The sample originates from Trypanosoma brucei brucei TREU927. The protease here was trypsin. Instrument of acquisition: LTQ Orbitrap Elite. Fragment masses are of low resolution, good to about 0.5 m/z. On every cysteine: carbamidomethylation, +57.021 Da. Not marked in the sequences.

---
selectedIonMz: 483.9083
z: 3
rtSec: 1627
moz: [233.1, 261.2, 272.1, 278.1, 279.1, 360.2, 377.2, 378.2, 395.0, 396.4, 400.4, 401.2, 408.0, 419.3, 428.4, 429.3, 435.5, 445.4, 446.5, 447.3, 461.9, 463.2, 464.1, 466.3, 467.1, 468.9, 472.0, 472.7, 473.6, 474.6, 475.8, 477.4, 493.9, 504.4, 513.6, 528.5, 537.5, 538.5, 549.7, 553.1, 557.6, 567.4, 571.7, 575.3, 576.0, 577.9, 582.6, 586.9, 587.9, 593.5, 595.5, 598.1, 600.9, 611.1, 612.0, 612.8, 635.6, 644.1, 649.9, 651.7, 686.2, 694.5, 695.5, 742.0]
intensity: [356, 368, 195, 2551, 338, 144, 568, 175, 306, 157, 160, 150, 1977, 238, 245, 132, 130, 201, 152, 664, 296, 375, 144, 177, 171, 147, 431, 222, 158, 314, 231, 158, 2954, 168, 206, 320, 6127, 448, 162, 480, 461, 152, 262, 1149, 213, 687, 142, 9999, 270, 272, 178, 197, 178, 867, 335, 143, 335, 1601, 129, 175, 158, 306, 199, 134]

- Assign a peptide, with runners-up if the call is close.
  1) YNVSPTHFSLRE - 0.99

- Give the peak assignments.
  b2 278.1, b3 377.2, b3 isotope 378.2, y7 2+ 445.4, y8 2+ 493.9, y9 2+ 537.5, y10 2+ 586.9, y11 2+ 644.1

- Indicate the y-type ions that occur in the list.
  y7, y8, y9, y10 and y11.

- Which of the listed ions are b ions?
  b2 and b3.

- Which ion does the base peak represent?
  The annotation at m/z 586.9 is y10 2+, which stands for the last 10 residues (VSPTHFSLRE), charge 2+.